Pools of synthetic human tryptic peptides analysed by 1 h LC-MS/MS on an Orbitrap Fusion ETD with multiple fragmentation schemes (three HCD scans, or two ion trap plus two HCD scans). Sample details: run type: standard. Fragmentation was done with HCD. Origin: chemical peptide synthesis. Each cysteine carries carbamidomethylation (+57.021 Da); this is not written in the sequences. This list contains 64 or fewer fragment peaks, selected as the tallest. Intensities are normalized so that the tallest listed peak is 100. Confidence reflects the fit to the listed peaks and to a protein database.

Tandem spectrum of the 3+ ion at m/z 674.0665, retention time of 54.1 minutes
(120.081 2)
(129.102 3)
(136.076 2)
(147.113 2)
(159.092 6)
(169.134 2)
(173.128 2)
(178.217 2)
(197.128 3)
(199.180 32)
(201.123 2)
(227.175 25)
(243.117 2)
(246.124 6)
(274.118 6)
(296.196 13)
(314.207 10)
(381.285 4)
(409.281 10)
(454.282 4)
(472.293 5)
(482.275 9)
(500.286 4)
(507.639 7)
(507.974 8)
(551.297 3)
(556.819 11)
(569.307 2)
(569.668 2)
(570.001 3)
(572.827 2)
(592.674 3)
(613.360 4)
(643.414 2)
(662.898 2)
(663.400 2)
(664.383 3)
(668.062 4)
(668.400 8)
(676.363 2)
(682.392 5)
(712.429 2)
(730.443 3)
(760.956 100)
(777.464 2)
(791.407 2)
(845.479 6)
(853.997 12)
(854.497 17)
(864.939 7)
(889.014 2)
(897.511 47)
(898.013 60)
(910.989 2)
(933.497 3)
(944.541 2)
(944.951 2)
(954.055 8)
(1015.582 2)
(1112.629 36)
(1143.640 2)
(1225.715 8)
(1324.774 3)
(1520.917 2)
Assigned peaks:
m/z 129.102: y1-H2O
m/z 147.113: y1
m/z 159.092: immonium W
m/z 169.134: PV-CO internal
m/z 173.128: LS-CO internal
m/z 197.128: PV internal
m/z 199.180: a2
m/z 201.123: LS internal
m/z 227.175: b2
m/z 246.124: SW-CO internal
m/z 274.118: SW internal
m/z 296.196: b3-H2O
m/z 314.207: b3
m/z 409.281: PVVL internal
m/z 472.293: a4
m/z 482.275: b4-H2O
m/z 500.286: b4
m/z 556.819: y11++
m/z 569.668: y16+++
m/z 570.001: y16+++ iso1
m/z 613.360: y12++
m/z 643.414: y6
m/z 662.898: y13++
m/z 663.400: y13++ iso1
m/z 668.062: precursor-H2O+++
m/z 668.400: precursor-H2O+++ iso1
m/z 712.429: y14++
m/z 730.443: y7
m/z 760.956: y15++
m/z 777.464: b7-H2O
m/z 845.479: y8
m/z 853.997: y16++
m/z 854.497: y16++ iso1
m/z 897.511: y17++
m/z 898.013: y17++ iso1
m/z 944.541: y9
m/z 954.055: y18++
m/z 1015.582: y10
m/z 1112.629: y11
m/z 1225.715: y12
m/z 1324.774: y13
m/z 1520.917: y15
Putative peptide: ILSWPVVLPAVDSPLSAKK
Posterior probability: 99%
Other contenders: none
Modified residues: none; Bond coverage: 14 of 18; Measured neutral mass: 2019.178 Da